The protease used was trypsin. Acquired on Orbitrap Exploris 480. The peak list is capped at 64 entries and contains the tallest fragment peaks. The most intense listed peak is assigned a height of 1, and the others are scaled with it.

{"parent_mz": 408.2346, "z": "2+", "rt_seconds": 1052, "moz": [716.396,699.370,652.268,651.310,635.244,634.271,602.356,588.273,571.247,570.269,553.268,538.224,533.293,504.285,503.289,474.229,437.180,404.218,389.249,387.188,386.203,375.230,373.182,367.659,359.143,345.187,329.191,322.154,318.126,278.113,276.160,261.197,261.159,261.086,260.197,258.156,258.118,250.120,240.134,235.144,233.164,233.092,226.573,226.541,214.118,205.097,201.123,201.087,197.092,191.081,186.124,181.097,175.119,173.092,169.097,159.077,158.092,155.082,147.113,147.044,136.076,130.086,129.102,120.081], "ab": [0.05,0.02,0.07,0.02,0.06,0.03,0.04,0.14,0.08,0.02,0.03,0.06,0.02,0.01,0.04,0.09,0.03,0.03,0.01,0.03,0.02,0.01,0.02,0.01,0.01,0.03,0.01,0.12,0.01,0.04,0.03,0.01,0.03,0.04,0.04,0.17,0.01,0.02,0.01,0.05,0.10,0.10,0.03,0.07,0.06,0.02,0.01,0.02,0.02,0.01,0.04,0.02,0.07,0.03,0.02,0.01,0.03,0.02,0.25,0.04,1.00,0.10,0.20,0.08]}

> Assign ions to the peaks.
147.113: y1
276.160: y2
404.218: y3
503.289: y4
602.356: y5
716.396: y6
214.118: b2
129.102: y1-H2O
130.086: y1-NH3
386.203: y3-H2O
387.188: y3-NH3
699.370: y6-NH3
197.092: b2-NH3
186.124: a2

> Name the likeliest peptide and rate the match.
VNVVQEK
Conf.: 99%

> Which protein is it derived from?
Uncharacterized protein (Ferpe_1916, H9UEM2), residues 269 to 275.

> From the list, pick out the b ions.
b2.

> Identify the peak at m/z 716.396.
m/z 716.396, ion y6, the last 6 residues (NVVQEK), charge 1+.